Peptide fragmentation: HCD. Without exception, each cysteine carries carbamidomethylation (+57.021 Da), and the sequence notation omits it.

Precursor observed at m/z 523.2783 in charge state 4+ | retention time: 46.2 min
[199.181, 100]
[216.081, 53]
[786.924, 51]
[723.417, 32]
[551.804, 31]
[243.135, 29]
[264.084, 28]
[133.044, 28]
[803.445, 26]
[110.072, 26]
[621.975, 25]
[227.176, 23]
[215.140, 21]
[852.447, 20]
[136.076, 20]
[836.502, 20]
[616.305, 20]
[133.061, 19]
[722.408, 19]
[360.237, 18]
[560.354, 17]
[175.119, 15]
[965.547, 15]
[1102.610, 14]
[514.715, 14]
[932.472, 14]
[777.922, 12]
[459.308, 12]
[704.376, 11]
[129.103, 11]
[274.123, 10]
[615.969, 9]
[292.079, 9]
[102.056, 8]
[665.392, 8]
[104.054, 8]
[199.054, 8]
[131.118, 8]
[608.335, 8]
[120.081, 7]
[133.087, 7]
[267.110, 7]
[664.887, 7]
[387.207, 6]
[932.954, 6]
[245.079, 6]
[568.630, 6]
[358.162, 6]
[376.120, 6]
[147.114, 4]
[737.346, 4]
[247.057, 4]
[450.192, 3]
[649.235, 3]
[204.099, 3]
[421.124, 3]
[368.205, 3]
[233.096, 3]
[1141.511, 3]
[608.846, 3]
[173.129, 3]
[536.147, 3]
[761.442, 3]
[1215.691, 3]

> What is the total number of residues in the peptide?
It contains 17 residues.

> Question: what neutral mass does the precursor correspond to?
First m/z − 1.00728, then × 4: 2089.084 Da.

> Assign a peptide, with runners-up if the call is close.
IICMEDLIHEIYTVGKR, probability 99%

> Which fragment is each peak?
y1 (175.119) | y3 (360.237) | y4 (459.308) | y5 (560.354) | y6 (723.417) | y7 (836.502) | y8 (965.547) | y9 (1102.610) | y9^2 (551.804) | y9^3 (368.205) | y10 (1215.691) | y11^2 (664.887) | y12^2 (722.408) | y13^2 (786.924) | y14^2 (852.447) | y14^3 (568.630) | y15^2 (932.472) | y15^3 (621.975) | b2 (227.176) | b3 (387.207) | y13-H2O^2 (777.922) | a2 (199.181) | internal EI-CO (215.140) | internal EI (243.135) | internal ED (245.079) | internal CM-CO (264.084) | internal HE (267.110) | internal IC (274.123) | internal CM (292.079) | internal EDL (358.162) | internal MED (376.120) | internal CME (421.124) | internal CMED (536.147) | imm E (102.056) | imm M (104.054) | imm H (110.072) | imm C(cam) (133.044) | imm Y (136.076) | y11^2 iso1 (665.392)

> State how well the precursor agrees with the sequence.
The calculated m/z is 523.2748, so the error is +6.7 ppm.